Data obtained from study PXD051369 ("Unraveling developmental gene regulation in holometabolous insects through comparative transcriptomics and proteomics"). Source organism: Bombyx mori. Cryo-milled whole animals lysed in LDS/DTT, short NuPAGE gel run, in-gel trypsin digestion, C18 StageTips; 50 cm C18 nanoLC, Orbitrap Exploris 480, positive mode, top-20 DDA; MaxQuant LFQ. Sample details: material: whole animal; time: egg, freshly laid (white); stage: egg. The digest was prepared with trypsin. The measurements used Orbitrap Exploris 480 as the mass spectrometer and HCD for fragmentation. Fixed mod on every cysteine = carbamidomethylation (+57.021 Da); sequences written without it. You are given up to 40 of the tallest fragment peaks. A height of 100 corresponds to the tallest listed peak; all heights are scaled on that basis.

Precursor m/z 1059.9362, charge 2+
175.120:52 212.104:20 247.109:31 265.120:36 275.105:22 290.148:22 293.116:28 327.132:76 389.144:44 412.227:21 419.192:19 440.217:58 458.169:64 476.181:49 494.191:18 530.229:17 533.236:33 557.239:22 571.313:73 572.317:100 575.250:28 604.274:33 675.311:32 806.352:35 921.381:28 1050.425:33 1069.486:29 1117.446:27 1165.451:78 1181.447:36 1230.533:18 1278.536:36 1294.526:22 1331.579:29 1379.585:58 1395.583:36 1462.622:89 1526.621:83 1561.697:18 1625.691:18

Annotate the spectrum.
175.120,y1 +R
290.148,y2 +D
419.192,y3 +E
533.236,y4 +N
604.274,y5 +A
675.311,y6 +A
806.352,y7 +M
921.381,y8 +D
1050.425,y9 +E
1165.451,y10 +D
1278.536,y11 +L
1379.585,y12 +T
1526.621,y13 +M[+15.9949]
1625.691,y14 +V
293.116,b2 +EY
494.191,b4 +NS
1462.622,y13-CH4SO
1561.697,y14-CH4SO
275.105,b2-H2O
389.144,b3-H2O
476.181,b4-H2O
575.250,b5-H2O
265.120,a2

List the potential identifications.
EYNSVM[+15.9949]TLDEDMAANEDR
Match probability: 99%